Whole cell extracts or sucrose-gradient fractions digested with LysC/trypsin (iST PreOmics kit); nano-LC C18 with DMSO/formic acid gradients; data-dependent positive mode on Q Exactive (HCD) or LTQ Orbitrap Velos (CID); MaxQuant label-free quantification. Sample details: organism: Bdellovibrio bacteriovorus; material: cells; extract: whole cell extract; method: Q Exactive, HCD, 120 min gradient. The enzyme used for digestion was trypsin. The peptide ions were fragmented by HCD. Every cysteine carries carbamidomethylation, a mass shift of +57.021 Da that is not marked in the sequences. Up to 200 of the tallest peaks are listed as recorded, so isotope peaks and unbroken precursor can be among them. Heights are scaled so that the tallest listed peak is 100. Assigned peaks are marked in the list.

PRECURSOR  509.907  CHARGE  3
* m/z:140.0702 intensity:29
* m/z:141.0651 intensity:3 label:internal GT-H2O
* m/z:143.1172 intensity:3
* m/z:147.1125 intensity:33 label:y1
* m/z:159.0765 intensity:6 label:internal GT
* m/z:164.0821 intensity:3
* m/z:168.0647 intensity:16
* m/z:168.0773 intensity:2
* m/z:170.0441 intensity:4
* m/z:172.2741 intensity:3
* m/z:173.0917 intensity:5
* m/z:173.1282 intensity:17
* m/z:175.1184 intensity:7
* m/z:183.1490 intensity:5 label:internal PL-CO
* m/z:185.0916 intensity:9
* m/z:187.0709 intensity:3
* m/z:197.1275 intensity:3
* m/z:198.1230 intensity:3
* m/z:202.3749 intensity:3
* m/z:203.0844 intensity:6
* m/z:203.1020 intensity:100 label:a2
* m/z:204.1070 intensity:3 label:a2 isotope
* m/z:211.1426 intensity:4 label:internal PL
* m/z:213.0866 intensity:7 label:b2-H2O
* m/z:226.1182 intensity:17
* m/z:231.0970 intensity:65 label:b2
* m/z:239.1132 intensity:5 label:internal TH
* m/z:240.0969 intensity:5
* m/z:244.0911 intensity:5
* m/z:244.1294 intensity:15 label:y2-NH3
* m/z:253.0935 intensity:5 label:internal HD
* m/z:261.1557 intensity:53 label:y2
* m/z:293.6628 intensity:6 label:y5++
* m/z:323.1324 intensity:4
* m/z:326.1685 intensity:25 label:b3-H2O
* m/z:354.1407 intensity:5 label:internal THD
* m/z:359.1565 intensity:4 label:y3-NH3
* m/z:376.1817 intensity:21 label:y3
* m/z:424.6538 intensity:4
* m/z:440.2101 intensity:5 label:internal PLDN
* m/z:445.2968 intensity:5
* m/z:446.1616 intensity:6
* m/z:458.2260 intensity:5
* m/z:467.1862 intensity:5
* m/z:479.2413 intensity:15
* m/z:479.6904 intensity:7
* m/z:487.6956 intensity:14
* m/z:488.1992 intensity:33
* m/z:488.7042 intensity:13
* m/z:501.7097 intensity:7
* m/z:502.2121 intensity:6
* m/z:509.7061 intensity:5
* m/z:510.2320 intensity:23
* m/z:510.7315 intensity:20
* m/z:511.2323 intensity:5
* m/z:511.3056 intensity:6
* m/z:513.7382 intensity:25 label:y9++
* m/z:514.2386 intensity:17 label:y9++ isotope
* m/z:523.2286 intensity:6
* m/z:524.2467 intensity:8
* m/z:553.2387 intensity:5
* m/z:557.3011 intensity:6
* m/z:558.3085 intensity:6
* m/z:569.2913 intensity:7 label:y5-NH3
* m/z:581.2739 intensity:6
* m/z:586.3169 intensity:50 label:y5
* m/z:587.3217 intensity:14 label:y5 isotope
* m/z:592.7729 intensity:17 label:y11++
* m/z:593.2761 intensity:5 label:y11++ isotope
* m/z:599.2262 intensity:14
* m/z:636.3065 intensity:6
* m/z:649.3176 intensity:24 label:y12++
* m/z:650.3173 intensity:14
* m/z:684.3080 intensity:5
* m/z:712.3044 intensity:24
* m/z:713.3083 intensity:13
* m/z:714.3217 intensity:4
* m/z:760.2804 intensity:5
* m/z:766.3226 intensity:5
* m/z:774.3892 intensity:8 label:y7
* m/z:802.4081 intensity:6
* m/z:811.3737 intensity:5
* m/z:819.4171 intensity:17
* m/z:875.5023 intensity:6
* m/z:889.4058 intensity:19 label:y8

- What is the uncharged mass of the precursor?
  Computed: 1526.699 Da. Method: (m/z − 1.00728) × 3.

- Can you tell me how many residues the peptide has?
  14 residues.

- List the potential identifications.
  TEIGTHDGMPLDNK (99%)

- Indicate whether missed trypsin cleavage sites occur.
  The peptide contains none.

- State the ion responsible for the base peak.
  What appears at m/z 203.1020 is a2, namely the first 2 residues (TE), charge 1+, minus CO.

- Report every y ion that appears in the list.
  y1, y2, y3, y5, y7, y8, y9, y11 and y12.